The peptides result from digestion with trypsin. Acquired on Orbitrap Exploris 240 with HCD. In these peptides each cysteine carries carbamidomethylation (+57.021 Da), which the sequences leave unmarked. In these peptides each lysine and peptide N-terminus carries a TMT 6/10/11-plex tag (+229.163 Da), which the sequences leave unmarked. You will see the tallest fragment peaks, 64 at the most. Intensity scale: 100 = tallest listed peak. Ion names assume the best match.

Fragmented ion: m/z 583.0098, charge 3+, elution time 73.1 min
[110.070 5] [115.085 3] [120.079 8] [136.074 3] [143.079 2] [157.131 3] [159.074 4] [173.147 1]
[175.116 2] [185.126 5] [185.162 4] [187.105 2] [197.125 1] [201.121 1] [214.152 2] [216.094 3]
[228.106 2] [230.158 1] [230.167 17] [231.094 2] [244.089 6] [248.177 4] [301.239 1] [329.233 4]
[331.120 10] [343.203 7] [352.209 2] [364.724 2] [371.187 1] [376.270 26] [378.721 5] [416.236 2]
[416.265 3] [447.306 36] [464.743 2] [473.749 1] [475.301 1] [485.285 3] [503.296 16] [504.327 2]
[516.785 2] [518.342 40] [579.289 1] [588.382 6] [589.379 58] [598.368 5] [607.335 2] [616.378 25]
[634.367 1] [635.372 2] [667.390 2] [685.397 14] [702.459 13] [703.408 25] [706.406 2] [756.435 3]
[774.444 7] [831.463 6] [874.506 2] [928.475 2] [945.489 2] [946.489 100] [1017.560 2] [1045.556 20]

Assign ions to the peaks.
115.085 is int(AA-CO), 143.079 is int(AA), 157.131 is int(IA-CO), 159.074 is int(SA), 185.126 is int(IA), 201.121 is int(SI), 216.094 is int(SAG), 230.167 is tag ion, 244.089 is int(AGD), 301.239 is a1, 329.233 is b1, 331.120 is int(SAGD), 376.270 is y1, 416.265 is b2, 447.306 is y2, 475.301 is a3, 485.285 is b3-H2O, 503.296 is b3, 518.342 is y3, 588.382 is a4, 589.379 is y4, 598.368 is b4-H2O, 616.378 is b4, 685.397 is b5-H2O, 702.459 is y5, 703.408 is b5, 756.435 is b6-H2O, 774.444 is b6, 831.463 is b7, 928.475 is b8-H2O, 946.489 is b8, 1017.560 is a9, 1045.556 is b9

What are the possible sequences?
VSSISAGDVIAAAK
Estimated probability: 0.99

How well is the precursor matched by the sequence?
Theoretical m/z 583.0170; mass error -12.4 ppm.